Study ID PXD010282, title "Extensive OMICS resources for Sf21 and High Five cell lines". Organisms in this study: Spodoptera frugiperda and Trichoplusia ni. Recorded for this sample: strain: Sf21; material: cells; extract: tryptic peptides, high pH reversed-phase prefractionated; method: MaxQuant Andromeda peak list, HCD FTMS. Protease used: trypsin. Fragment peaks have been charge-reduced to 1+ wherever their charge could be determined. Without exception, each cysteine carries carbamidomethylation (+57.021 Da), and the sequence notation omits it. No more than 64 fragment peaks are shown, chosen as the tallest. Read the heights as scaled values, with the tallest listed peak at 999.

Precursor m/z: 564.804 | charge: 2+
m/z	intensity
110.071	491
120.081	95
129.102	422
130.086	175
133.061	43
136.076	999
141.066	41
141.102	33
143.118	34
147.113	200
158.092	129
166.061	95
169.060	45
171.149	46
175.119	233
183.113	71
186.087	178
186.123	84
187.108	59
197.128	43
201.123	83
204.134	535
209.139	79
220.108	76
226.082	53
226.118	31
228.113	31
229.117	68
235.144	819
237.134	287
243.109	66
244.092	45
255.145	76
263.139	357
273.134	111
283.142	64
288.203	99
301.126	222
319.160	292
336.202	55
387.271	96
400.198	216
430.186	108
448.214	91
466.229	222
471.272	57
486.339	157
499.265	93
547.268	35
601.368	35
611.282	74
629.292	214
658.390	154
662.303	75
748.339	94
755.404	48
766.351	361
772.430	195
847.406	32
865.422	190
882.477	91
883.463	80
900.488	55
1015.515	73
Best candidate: LDQNGDVVLR
Estimated confidence: very strong, 99%
Modifications: none
Chemical formula: C47H81N15O17
Monoisotopic mass: 1127.5935 Da
Matched intensity: 16%
Stretches of unproven order: none
Fragment ions: y1 (175.119), y2 (288.203), y3 (387.271), y4 (486.339), y5 (601.368), y6 (658.390), y7 (772.430), y8 (900.488), y9 (1015.515), b2 (229.117), y1-NH3 (158.092), y7-NH3 (755.404), y8-H2O (882.477), y8-NH3 (883.463), a2 (201.123)